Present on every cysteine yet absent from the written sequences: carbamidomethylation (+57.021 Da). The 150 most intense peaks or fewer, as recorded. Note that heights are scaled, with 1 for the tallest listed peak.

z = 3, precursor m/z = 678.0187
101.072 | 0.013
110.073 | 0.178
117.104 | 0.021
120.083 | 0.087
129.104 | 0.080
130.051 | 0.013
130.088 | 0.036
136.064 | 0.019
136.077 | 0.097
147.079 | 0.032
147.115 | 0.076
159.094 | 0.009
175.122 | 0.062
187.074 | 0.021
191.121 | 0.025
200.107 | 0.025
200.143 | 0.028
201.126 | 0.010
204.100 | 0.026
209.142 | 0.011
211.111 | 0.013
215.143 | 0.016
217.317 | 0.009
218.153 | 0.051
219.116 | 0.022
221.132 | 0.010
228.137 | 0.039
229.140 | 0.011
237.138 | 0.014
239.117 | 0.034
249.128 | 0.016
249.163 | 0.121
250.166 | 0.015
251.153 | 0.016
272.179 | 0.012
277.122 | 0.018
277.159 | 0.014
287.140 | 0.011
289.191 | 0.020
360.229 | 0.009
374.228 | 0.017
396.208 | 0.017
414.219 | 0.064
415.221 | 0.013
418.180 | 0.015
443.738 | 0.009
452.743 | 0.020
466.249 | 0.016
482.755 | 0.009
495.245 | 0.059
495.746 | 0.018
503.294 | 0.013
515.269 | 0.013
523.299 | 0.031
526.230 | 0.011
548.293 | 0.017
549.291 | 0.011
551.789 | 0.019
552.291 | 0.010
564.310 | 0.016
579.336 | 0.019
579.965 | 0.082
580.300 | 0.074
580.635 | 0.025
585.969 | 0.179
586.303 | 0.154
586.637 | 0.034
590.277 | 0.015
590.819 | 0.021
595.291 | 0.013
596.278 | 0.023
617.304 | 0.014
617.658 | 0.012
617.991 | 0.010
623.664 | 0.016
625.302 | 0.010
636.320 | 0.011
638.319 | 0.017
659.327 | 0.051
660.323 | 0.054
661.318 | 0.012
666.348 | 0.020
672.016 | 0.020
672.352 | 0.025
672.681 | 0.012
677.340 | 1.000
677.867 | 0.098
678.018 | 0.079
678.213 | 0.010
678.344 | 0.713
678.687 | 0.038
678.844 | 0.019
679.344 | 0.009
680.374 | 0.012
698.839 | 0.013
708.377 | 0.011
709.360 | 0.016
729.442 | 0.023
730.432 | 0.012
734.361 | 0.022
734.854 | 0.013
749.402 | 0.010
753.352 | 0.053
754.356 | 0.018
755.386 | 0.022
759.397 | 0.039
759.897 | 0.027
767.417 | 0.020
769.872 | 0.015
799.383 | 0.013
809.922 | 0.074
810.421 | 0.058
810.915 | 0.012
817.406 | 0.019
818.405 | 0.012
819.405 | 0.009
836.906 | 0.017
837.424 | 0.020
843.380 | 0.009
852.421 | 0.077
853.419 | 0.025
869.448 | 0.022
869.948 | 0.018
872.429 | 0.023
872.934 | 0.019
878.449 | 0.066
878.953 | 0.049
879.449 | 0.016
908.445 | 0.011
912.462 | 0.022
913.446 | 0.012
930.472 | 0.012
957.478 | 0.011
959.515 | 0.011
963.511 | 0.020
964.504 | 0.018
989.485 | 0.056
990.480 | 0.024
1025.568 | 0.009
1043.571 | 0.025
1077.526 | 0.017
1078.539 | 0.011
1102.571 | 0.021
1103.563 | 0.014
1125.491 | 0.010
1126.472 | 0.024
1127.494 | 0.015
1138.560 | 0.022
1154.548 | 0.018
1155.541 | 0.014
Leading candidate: YIHTSQSILHVDDYAAAK - secure, 99%
Modified residues: none
Molecular formula: C91H138N24O29
Calculated monoisotopic mass: 2031.0062 Da
Matched intensity: 41%
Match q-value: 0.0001
Neutral mass: 2031.034 Da
What each peak is:
| m/z | ion |
|---|---|
| 585.969 | y16+++ |
| 110.073 | immonium H |
| 586.303 | y16+++ isotope |
| 249.163 | a2 |
| 136.077 | immonium Y |
| 129.104 | y1-H2O |
| 678.018 | precursor+++ |
| 852.421 | y8 |
| 147.115 | y1 |
| 809.922 | y15++ |
| 878.449 | y16++ |
| 414.219 | b3 |
| 495.245 | y9++ |
| 810.421 | y15++ isotope |
| 989.485 | y9 |
| 753.352 | y7 |
| 218.153 | y2 |
| 878.953 | y16++ isotope |
| 759.397 | y14++ |
| 130.088 | y1-NH3 |
| 239.117 | int(HT) |
| 586.637 | y16+++ 2nd isotope |
| 523.299 | y5 |
| 200.143 | y2-H2O |
| 759.897 | y14++ isotope |
| 853.419 | y8 isotope |
| 672.352 | precursor-H2O+++ isotope |
| 1043.571 | b9 |
| 990.480 | y9 isotope |
| 872.429 | b15++ |
| 869.448 | y16-H2O++ |
| 755.386 | b13++ |
| 912.462 | b8-H2O |
| 590.819 | b10++ |
| 1102.571 | y10 |
| 289.191 | y3 |
| 672.016 | precursor-H2O+++ |
| 551.789 | y10++ |
| 872.934 | b15++ isotope |
| 869.948 | y16-H2O++ isotope |
| 495.746 | y9++ isotope |
| 754.356 | y7 isotope |
| 836.906 | b14++ |
| 638.319 | y6 |
| 396.208 | b3-H2O |
| 251.153 | int(IH) |
| 879.449 | y16++ 2nd isotope |
| 623.664 | y17+++ |
| 250.166 | a2 isotope |
| 277.159 | b2 |
| 237.138 | int(HV) |
| 515.269 | b4 |
| 799.383 | b7-H2O |
| 101.072 | immonium Q |
| 415.221 | b3 isotope |
| 930.472 | b8 |
| 672.681 | precursor-H2O+++ 2nd isotope |
| 913.446 | b8-NH3 |
| 209.142 | int(HV-CO) |
| 552.291 | y10++ isotope |
| 201.126 | y2-NH3 |
| 360.229 | y4 |

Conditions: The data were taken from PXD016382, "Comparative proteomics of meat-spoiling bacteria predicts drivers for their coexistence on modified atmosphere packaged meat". Conditions of this sample: material: bacterial cells; medium: meat simulation medium; time: exponential growth phase. The proteins underwent trypsin digestion. How were the spectra acquired? On Q Exactive HF-X, using HCD.